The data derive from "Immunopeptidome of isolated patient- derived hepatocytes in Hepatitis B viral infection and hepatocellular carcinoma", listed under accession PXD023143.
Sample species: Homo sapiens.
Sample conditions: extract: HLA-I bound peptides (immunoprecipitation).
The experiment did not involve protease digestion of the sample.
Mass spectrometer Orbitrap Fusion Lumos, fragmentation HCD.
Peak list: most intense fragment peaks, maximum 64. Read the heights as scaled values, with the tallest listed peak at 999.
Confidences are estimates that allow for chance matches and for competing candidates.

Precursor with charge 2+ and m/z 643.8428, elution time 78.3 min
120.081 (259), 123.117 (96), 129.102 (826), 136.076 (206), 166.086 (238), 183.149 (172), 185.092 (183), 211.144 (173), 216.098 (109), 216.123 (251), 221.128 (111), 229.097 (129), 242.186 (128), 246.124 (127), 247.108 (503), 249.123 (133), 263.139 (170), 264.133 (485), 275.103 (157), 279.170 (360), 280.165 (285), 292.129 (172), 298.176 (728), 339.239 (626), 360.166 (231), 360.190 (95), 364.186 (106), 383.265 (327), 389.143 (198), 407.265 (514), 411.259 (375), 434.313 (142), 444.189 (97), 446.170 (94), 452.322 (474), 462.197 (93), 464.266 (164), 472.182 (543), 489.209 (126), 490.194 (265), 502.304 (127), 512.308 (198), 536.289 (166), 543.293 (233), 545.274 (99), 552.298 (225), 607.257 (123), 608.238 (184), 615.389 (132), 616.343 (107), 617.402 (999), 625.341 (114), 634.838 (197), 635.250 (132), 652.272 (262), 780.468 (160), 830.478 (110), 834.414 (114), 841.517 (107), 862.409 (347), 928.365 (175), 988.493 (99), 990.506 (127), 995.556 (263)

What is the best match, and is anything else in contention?
QYNTYPIKLF
Assignment confidence: 99%

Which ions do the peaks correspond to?
y5: 617.402
PIK internal: 339.239
y3: 407.265
a2: 264.133
PIKL internal: 452.322
y2: 279.170
b7-H2O: 862.409
b4-NH3: 490.194
y8: 995.556
b5-H2O: 652.272
immonium F: 120.081
y1: 166.086
b9-H2O++: 552.298
immonium Y: 136.076
b3-NH3: 389.143
prec-H2O++: 634.838
b2: 292.129
y6: 780.468
b2-NH3: 275.103
b8-H2O: 990.506
YPIK internal: 502.304
b4-H2O: 489.209